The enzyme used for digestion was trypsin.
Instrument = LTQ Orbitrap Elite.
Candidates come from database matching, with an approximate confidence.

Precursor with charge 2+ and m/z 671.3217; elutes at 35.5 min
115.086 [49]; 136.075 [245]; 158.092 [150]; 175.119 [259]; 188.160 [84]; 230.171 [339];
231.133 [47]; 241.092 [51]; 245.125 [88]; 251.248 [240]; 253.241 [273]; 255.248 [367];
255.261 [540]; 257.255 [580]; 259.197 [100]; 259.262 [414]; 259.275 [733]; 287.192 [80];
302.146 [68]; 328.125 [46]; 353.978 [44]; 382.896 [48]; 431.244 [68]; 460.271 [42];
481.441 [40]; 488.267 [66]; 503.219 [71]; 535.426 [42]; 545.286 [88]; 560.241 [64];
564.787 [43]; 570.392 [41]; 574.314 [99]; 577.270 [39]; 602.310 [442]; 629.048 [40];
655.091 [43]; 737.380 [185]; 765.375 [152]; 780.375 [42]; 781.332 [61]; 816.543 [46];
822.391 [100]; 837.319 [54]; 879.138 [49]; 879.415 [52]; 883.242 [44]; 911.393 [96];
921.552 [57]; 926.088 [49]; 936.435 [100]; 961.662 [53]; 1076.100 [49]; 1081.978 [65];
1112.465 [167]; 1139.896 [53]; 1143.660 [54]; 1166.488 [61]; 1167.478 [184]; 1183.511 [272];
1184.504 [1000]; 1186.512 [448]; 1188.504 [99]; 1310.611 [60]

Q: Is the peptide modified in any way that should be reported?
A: Yes, a TMT 6/10/11-plex tag on the N-terminus.

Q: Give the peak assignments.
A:
175.119 y1 +R
577.270 y7
911.393 y11
287.192 b1 +(+229.16)-G
431.244 b3 +GS
488.267 b4 +G
545.286 b5 +G
602.310 b6 +G
765.375 b7 +Y
822.391 b8 +G
879.415 b9 +G
936.435 b10 +G
158.092 y1-17
245.125 y2-17
302.146 y3-17
503.219 y6-17
560.241 y7-17
259.197 a1
460.271 a4
574.314 a6
737.380 a7
136.075 immonium Y
230.171 intact tag

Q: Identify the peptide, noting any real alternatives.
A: (+229.16)-GGSGGGYGGGSGSR
Conf.: 99%
Competing matches: none